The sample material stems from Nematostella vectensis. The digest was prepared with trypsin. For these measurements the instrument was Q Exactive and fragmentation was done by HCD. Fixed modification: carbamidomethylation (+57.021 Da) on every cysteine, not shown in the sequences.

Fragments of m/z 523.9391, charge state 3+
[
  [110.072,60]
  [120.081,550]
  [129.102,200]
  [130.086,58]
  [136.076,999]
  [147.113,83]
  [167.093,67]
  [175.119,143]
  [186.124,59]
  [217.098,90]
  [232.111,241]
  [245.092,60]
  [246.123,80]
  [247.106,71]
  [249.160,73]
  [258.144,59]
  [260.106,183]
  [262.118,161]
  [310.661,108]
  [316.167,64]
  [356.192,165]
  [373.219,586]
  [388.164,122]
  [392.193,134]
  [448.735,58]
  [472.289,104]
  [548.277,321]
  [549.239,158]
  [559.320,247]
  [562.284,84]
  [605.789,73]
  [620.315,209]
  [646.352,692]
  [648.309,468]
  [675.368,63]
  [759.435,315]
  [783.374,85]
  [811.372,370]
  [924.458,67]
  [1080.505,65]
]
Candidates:
1) YRDNVYLSSVPTR [firm, 99%]
Explained intensity: 60%
Cleavages seen: 8 of 12
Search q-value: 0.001
Protein's organism: Nematostella vectensis
Observed mass: 1568.795 Da
Order not fixed by the main ion series: Y1-N4, P11-T12
Fragment assignments:
- y1+, 175.119
- y3+, 373.219
- y4+, 472.289
- y5+, 559.320
- y6+, 646.352
- y7+, 759.435
- b4+, 549.239
- b5+, 648.309
- b6+, 811.372
- b7+, 924.458
- y3-NH3+, 356.192
- b9-H2O+, 1080.505
- a5+, 620.315
- a6+, 783.374
- immonium Y, 136.076